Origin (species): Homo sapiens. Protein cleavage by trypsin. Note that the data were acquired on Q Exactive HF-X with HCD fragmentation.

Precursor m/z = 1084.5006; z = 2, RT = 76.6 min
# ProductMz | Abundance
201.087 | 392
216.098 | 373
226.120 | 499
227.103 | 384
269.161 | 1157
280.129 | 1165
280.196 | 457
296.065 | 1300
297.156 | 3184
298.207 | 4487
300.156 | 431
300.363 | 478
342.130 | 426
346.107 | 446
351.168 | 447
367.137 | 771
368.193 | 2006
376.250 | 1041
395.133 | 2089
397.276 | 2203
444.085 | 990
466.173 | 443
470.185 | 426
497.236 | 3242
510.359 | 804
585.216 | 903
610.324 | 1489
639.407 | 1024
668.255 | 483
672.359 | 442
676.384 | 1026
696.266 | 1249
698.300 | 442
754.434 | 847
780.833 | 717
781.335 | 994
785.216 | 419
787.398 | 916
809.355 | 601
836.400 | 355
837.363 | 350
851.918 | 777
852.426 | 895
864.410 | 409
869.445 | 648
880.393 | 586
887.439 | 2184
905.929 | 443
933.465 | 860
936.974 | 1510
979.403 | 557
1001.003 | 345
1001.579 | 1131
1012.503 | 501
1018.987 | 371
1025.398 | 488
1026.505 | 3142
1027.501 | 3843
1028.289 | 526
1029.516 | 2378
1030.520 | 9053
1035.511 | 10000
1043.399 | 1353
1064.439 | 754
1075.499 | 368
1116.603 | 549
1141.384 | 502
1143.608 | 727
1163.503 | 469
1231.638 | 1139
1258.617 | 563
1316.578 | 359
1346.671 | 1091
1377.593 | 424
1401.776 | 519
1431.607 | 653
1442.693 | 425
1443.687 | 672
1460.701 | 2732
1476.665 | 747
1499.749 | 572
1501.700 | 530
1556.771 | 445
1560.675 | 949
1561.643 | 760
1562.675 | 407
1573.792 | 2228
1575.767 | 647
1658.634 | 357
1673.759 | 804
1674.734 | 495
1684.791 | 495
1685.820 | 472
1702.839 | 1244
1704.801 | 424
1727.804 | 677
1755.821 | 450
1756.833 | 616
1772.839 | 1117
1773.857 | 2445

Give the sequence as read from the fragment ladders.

Since the precursor at m/z 1084.5006 has charge 2+, its neutral mass is 2166.987 Da.

Stepping through the y ions from the C-terminus, beginning from water plus a proton (19.018):
y? 298.207: +279.189 = an unresolved gap
y? 397.276: +99.069 = V
y? 510.359: +113.083 = L/I
y? 639.407: +129.048 = E
y? 754.434: +115.027 = D
y? 869.445: +115.011 = D
y? 1001.579: +132.134 = K(+4.03)
y? 1116.603: +115.024 = D
y? 1231.638: +115.035 = D
y? 1346.671: +115.033 = D
y? 1460.701: +114.030 = N
y? 1573.792: +113.091 = L/I
y? 1702.839: +129.047 = E
y? 1773.857: +71.018 = A
Spacing between the final y ion and MH+: 394.14 = an unresolved gap

Series: b; read from: N-terminus; start: a proton (1.007):
b? 296.065: +295.058 = an unresolved gap
b? 395.133: +99.068 = V
b? 466.173: +71.040 = A
b? 1658.634: +1192.461 = an unresolved gap

These steps get as far as [295.058]VAELNDDDK(+4)DDELV[279.189], leaving the gaps open. L is written for L/I.

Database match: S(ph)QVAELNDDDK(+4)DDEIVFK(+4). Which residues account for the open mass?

295.058 Da is S(ph)Q, whose residues add up to 295.057.
279.189 Da is FK(+4), whose residues add up to 279.188.
Total: 2166.981 Da calculated, 2166.987 Da from the precursor.

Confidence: near certain, 99%
Identified fragments:
int AE	201.087
y2-H2O	280.196
b2	296.065
b3-H3PO4	297.156
y2	298.207
int VAE	300.156
a3	367.137
b4-H3PO4	368.193
b3	395.133
y3	397.276
b4	466.173
b5-H3PO4	497.236
y4	510.359
b6-H3PO4	610.324
y5	639.407
y6	754.434
b14-H3PO4(2+)	780.833
b14-H3PO4(2+)+i	781.335
y13(2+)	787.398
y14(2+)	851.918
y7-NH3	852.426
y7	869.445
y15(2+)	887.439
y16(2+)	936.974
y17(2+)	1001.003
y8	1001.579
p-H3PO4(2+)	1035.511
p-H2O(2+)	1075.499
y9	1116.603
y10	1231.638
b12-H3PO4	1316.578
y11	1346.671
b13-H3PO4	1431.607
y12-H2O	1442.693
y12-NH3	1443.687
y12	1460.701
y13-NH3	1556.771
b14-H3PO4	1560.675
y13	1573.792
b14	1658.634
b15-H3PO4	1673.759
y14-NH3	1685.820
y14	1702.839
y15-NH3	1756.833
b16-H3PO4	1772.839
y15	1773.857